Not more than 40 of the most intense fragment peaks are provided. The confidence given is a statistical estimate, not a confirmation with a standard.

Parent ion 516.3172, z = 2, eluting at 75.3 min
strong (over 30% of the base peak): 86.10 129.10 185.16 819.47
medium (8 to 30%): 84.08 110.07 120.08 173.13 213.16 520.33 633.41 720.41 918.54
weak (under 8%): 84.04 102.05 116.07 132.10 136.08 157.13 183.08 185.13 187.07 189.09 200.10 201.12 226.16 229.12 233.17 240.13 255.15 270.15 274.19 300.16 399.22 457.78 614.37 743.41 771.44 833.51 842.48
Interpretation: IVGEIFVRV [very strong]
Mods: none | Molecular formula: C49H82N12O12 | Precursor error: +2.3 ppm | Share of listed intensity explained: 64% | Bond coverage: 6 of 8 | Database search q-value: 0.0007 | Protein: DnaJ homolog subfamily C member 13 (DNAJC13, O75165) | Protein positions: 1687-1695 | Measured neutral mass: 1030.620 Da
Identified fragments:
* 84.04 = E-H2O immonium
* 86.10 = L/I immonium
* 102.05 = E immonium
* 120.08 = F immonium
* 185.16 = a2
* 187.07 = internal GE
* 213.16 = b2
* 274.19 = y2
* 300.16 = internal GEI
* 399.22 = b4
* 457.78 = b8^2
* 520.33 = y4
* 633.41 = y5
* 819.47 = y7
* 918.54 = y8

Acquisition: The sample is from Homo sapiens. Sample conditions: run type: fraction series; strain: SK-N-MC expressing HLA-A*02:01; material: cells; health: Ewing sarcoma; treatment: interferon gamma; dose: 100 IU/mL; time: 24 h; extract: HLA class I peptides (bb7.2 immunoprecipitation); fraction: 8. The peptides went into the measurement without being digested by a protease. MS/MS on Orbitrap Fusion, fragmentation by HCD.